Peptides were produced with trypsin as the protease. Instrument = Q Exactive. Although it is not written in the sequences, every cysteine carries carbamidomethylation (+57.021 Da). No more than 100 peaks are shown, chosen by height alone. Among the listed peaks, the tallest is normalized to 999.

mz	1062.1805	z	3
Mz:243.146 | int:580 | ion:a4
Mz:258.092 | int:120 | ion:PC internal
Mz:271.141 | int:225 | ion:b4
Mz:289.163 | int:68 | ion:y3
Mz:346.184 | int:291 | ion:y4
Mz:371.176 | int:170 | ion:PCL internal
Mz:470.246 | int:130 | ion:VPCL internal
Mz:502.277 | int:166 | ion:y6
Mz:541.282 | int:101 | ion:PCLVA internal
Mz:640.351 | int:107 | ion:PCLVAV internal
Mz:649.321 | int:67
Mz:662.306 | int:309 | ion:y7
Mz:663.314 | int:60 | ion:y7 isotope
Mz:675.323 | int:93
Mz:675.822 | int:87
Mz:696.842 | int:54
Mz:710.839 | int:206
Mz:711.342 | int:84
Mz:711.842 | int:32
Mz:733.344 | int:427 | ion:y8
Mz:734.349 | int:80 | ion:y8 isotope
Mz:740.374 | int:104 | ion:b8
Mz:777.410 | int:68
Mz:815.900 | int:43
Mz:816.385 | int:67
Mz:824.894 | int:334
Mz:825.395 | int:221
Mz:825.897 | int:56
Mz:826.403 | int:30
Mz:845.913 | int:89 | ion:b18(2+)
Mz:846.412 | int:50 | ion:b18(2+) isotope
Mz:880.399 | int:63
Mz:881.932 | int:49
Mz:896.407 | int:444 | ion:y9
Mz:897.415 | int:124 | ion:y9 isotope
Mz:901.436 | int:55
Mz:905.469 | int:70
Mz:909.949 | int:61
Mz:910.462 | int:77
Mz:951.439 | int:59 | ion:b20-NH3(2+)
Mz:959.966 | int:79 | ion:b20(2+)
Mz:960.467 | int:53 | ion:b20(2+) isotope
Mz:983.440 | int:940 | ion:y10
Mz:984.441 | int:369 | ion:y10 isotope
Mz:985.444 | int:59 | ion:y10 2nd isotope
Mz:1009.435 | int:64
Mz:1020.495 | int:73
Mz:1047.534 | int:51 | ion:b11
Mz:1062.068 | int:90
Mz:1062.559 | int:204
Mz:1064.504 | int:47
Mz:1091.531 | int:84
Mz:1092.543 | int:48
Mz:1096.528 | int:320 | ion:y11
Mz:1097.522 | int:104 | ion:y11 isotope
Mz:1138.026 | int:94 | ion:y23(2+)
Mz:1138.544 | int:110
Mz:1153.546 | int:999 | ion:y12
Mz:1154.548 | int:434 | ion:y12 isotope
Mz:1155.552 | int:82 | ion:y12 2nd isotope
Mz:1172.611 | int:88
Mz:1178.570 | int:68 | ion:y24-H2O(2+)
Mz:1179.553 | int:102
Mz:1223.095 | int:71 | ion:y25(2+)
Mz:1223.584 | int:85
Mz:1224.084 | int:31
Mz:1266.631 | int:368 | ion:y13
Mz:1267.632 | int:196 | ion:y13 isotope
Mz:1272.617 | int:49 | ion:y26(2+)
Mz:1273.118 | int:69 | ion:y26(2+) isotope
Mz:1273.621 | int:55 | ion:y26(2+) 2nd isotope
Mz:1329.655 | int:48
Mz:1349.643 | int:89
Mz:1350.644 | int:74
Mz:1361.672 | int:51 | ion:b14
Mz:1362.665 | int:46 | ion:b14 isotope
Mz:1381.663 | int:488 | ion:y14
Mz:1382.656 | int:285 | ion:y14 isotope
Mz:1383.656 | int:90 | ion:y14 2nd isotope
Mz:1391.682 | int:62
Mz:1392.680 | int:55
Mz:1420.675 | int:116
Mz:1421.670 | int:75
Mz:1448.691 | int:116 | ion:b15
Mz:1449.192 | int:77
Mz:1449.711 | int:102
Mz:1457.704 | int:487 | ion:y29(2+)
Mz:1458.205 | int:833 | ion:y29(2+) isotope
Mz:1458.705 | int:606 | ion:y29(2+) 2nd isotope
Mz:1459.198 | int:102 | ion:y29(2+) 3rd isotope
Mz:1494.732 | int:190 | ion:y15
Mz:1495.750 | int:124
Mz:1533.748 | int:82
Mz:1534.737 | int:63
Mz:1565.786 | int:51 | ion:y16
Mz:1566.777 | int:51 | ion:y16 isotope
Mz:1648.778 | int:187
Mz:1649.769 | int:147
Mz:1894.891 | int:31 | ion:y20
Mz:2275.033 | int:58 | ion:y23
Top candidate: GGGVPCLVAVHQDASGNALDLGLSYACGVGGGR
How sure: firm
PTMs: only the fixed ones
Theoretical neutral mass: 3183.5190 Da
Explained intensity: 74%
Bonds covered: 21 of 32
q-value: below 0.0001
Precursor neutral mass: 3183.520 Da
Order not shown by the fragments: G1-V4, P5-L7, A9-V10, Q12-D13, G16-N17, G28-V29, G31-R33